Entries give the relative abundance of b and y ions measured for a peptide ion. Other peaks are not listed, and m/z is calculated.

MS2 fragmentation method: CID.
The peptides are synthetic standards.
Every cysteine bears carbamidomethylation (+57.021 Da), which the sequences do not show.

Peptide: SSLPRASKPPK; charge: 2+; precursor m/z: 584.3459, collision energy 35
> 175.071	1 b(2)
> 244.166	12 y(2)
> 341.218	37 y(3)
> 440.772	5 y(8)++
> 462.767	12 b(9)++
> 469.313	5 y(4)
> 497.314	5 y(9)++
> 511.293	7 b(10)++
> 540.830	6 y(10)++
> 541.309	5 b(5)
> 556.345	13 y(5)
> 612.346	2 b(6)
> 699.378	4 b(7)
> 783.484	1 y(7)
> 827.473	100 b(8)
> 880.536	6 y(8)
> 924.526	7 b(9)
> 993.620	2 y(9)
> 1021.579	5 b(10)

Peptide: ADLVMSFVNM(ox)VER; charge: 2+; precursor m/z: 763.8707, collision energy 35
> 300.155	13 b(3)
> 304.162	15 y(2)
> 399.224	21 b(4)
> 403.230	20 y(3)
> 455.726	2 y(7)++
> 499.242	1 y(8)++
> 530.264	24 b(5)
> 550.265	12 y(4)
> 564.762	7 y(9)++
> 614.297	12 y(10)++
> 617.296	18 b(6)
> 664.308	100 y(5)
> 670.839	16 y(11)++
> 728.352	10 y(12)++
> 863.433	37 b(8)
> 910.445	44 y(7)
> 977.476	9 b(9)
> 997.477	91 y(8)
> 1124.511	13 b(10)
> 1128.518	69 y(9)
> 1223.580	24 b(11)
> 1227.586	2 y(10)
> 1352.622	19 b(12)

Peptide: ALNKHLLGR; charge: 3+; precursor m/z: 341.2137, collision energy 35
> 175.119	7 y(1)
> 185.128	16 b(2)
> 229.658	16 y(4)++
> 232.140	25 y(2)
> 282.666	15 b(5)++
> 298.187	12 y(5)++
> 299.171	3 b(3)
> 345.224	17 y(3)
> 362.235	12 y(6)++
> 395.750	5 b(7)++
> 419.256	100 y(7)++
> 427.266	2 b(4)
> 458.309	27 y(4)
> 475.798	23 y(8)++
> 564.325	8 b(5)
> 595.367	22 y(5)

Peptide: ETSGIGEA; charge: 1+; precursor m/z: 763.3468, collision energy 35
> 276.119	5 y(3)
> 375.151	8 b(4)
> 389.203	8 y(4)
> 446.225	17 y(5)
> 488.235	77 b(5)
> 533.257	44 y(6)
> 545.257	18 b(6)
> 674.299	100 b(7)

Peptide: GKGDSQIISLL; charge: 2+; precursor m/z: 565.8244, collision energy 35
> 186.124	2 b(2)
> 245.186	16 y(2)
> 332.218	24 y(3)
> 343.677	2 b(7)++
> 358.172	5 b(4)
> 400.219	3 b(8)++
> 443.735	17 b(9)++
> 445.302	26 y(4)
> 500.277	100 b(10)++
> 537.314	8 y(10)++
> 558.386	7 y(5)
> 573.263	6 b(6)
> 686.445	36 y(6)
> 773.477	3 y(7)
> 799.431	88 b(8)
> 886.463	38 b(9)
> 945.525	3 y(9)
> 999.547	22 b(10)

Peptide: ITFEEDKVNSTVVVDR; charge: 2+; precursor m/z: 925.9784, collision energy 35
> 290.146	2 y(2)
> 389.214	12 y(3)
> 488.283	22 y(4)
> 491.250	6 b(4)
> 558.822	7 y(10)++
> 587.351	11 y(5)
> 616.336	5 y(11)++
> 620.293	7 b(5)
> 632.806	1 b(11)++
> 680.857	6 y(12)++
> 682.341	1 b(12)++
> 688.399	12 y(6)
> 731.875	2 b(13)++
> 735.320	23 b(6)
> 745.378	10 y(13)++
> 775.431	27 y(7)
> 781.409	2 b(14)++
> 818.912	60 y(14)++
> 838.923	5 b(15)++
> 863.415	20 b(7)
> 869.436	41 y(15)++
> 889.474	100 y(8)
> 962.483	34 b(8)
> 988.542	78 y(9)
> 1076.526	12 b(9)
> 1116.637	51 y(10)
> 1163.558	3 b(10)
> 1231.664	38 y(11)
> 1264.606	5 b(11)
> 1360.707	19 y(12)
> 1363.674	8 b(12)
> 1462.742	8 b(13)
> 1489.749	5 y(13)
> 1561.811	6 b(14)
> 1636.818	5 y(14)
> 1676.838	22 b(15)

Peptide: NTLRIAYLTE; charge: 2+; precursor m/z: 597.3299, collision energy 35
> 216.098	3 b(2)
> 249.108	54 y(2)
> 329.182	2 b(3)
> 362.192	27 y(3)
> 416.737	2 b(7)++
> 473.279	15 b(8)++
> 485.283	14 b(4)
> 523.803	89 b(9)++
> 525.255	71 y(4)
> 540.308	2 y(9)++
> 669.404	100 b(6)
> 709.377	6 y(6)
> 832.468	62 b(7)
> 865.478	6 y(7)
> 945.552	89 b(8)
> 978.562	7 y(8)
> 1046.599	20 b(9)

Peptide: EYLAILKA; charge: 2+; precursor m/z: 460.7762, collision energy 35
> 218.150	21 y(2)
> 293.113	3 b(2)
> 314.723	2 y(6)++
> 331.234	100 y(3)
> 406.197	2 b(3)
> 416.252	26 b(7)++
> 444.318	66 y(4)
> 515.355	18 y(5)
> 590.318	2 b(5)
> 628.439	8 y(6)
> 703.403	6 b(6)
> 831.497	3 b(7)

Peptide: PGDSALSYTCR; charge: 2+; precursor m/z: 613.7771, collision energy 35
> 270.108	41 b(3)
> 335.150	6 y(2)
> 357.140	11 b(4)
> 400.192	3 y(6)++
> 428.178	15 b(5)
> 436.197	20 y(3)
> 541.262	23 b(6)
> 599.261	33 y(4)
> 628.294	5 b(7)
> 686.293	100 y(5)
> 791.357	3 b(8)
> 799.377	74 y(6)
> 870.414	20 y(7)
> 892.405	1 b(9)
> 957.446	21 y(8)
> 1072.473	10 y(9)
> 1129.494	11 y(10)